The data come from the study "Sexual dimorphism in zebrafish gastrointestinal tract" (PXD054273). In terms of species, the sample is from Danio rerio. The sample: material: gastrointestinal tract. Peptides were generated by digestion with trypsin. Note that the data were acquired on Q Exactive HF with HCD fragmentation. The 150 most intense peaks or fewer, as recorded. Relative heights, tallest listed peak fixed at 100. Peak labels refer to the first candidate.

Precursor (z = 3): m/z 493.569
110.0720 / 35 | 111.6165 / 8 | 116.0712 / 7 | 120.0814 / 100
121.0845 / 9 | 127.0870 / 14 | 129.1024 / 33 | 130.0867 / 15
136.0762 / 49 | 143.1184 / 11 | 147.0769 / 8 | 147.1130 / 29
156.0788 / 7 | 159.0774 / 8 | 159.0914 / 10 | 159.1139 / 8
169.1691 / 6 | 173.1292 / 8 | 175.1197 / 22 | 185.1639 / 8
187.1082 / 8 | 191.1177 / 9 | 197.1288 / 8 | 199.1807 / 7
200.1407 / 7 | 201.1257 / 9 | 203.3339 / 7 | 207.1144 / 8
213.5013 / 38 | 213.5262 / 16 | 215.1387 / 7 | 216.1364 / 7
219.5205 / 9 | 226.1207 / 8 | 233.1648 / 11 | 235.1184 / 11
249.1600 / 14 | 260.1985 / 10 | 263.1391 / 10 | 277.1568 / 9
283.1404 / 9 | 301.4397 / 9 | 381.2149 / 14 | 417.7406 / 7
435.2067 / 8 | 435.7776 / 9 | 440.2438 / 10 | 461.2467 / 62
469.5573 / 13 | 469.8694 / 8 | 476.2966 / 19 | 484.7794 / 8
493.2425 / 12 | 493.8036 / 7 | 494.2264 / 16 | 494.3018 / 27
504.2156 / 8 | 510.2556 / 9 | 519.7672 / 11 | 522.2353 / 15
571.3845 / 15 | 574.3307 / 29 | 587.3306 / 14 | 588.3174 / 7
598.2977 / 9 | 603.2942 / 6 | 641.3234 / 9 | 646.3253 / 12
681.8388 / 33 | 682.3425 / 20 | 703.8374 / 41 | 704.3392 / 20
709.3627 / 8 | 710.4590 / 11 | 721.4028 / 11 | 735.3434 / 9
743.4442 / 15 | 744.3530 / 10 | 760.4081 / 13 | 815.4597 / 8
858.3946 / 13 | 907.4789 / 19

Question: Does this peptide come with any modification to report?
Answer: Negative.

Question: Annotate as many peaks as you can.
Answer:
110.0720	immonium H
120.0814	immonium F
121.0845	immonium F M+1
129.1024	y1-H2O
130.0867	y1-NH3
147.1130	y1
216.1364	y2-H2O
235.1184	b2
381.2149	y3
435.2067	b4
504.2156	b5-H2O
510.2556	y4
522.2353	b5
603.2942	b6-H2O
735.3434	b7
744.3530	y6
858.3946	y7

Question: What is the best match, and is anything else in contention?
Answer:
1) HPEASVNFSEFSK (almost certain)
Probable co-eluting peptide: FKHLAYFIGTQR, charge 3, m/z 494.27; its peaks: y1 175.1197, y4 461.2467, y5 574.3307, y6 721.4028, b7 907.4789